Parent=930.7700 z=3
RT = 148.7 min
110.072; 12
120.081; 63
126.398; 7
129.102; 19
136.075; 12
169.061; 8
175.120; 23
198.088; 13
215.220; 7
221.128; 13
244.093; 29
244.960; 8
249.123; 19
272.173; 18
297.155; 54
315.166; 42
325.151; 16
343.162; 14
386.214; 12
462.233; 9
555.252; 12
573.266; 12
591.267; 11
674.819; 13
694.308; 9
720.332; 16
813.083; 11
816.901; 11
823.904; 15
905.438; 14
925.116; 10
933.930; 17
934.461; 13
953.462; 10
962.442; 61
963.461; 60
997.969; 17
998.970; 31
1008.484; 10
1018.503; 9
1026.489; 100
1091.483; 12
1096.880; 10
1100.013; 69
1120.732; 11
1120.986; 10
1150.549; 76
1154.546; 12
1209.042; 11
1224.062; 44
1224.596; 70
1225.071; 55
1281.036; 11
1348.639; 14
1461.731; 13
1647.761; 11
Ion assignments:
110.07  immonium H
120.08  immonium F
136.08  immonium Y
169.06  b2-18
175.12  y1
221.13  internal FT-28
244.09  b3
249.12  internal FT
272.17  y2
315.17  a4
325.15  b4-18
343.16  b4
386.21  y3
462.23  internal YGQL
573.27  b6-18
591.27  b6
674.82  y12(2+)
720.33  b7-18
823.90  y15(2+)
905.44  y16(2+)
933.93  y17(2+)
953.46  y8
962.44  y18(2+)
997.97  y19(2+)
1026.49  y20(2+)
1100.01  y21(2+)
1150.55  y22(2+)
1154.55  y10
1224.06  y23(2+)
1348.64  y12
1461.73  y13
Proposed sequence: EGGVFTFGAGGYGQLGHNSTSHEINPR with an M+1 precursor
Chance of being right: 0.90
Close rivals: nothing close
Elemental formula: C121H177N37O40
Bond coverage: 17 of 26
Protein: Probable E3 ubiquitin-protein ligase HERC4 (HERC4, Q5GLZ8)
Precursor neutral mass: 2789.288 Da (M+1 peak)

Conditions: Sample species: Homo sapiens. Sample conditions: material: formalin-fixed paraffin-embedded tumor tissue; clinical group: diffuse large B-cell lymphoma; mixed: patient tumor and super-SILAC cell line standard; extract: tryptic peptides, strong anion exchange fractionation. Protease: trypsin. How were the ions fragmented? By HCD.